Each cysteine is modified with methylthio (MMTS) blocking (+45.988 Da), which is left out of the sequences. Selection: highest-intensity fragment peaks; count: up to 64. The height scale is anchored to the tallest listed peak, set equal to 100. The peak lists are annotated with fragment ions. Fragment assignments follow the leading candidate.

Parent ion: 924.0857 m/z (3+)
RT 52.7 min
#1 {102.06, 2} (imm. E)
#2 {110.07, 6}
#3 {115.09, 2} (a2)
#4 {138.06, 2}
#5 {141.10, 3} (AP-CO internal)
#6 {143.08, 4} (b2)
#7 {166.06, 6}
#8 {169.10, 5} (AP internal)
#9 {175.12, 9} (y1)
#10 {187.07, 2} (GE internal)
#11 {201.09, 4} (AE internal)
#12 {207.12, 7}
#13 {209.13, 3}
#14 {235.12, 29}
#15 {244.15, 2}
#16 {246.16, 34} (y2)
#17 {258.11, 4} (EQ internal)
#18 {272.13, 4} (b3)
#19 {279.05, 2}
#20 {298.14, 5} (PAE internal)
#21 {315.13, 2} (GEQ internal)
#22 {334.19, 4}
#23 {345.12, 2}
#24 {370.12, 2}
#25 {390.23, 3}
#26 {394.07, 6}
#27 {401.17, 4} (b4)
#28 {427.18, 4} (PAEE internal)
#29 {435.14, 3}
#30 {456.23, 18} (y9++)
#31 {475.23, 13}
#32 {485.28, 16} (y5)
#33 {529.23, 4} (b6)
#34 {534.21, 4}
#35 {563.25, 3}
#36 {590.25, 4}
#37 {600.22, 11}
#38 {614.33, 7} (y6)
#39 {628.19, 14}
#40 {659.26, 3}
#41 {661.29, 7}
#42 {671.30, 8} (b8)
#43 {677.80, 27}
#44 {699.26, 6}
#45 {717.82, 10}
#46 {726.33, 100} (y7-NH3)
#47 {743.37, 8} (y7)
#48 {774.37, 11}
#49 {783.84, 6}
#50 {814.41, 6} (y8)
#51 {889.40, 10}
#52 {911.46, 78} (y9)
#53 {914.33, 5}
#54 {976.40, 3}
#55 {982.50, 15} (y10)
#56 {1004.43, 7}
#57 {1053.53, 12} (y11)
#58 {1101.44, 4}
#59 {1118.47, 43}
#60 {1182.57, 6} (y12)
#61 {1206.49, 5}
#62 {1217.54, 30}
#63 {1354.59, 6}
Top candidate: AAEEAGAAATSEAGSGEQEAAPAEEPAAAR 99%
Modified residues: none; Theoretical neutral mass: 2769.2325 Da; Mass error: +1.0 ppm; Matched intensity: 54%; Bond coverage: 15 of 29; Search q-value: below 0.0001; Protein: Myristoylated alanine-rich C-kinase substrate (MARCKS, P16527); Position in protein: 235-264; Neutral mass: 2769.235 Da; Residues whose order the peaks leave open: A5-G6, A9-Q18, P26-A28
Likely co-fragmented peptide: CEDPHVNDDLADNDAR, 2+, precursor 922.86. Ions: 279.05 b2; 394.07 b3; 475.23 y4; 590.25 y5; 628.19 b5; 661.29 y6; 774.37 y7; 889.40 y8; 1004.43 y9; 1118.47 y10; 1217.54 y11; 1354.59 y12

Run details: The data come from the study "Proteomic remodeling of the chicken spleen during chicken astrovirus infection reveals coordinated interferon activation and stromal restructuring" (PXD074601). The sample was taken from Gallus gallus. Conditions of this sample: strain: specific-pathogen-free White Leghorn; material: spleen; time: 4 days post-infection. Protein cleavage by trypsin. Data were collected on Q Exactive.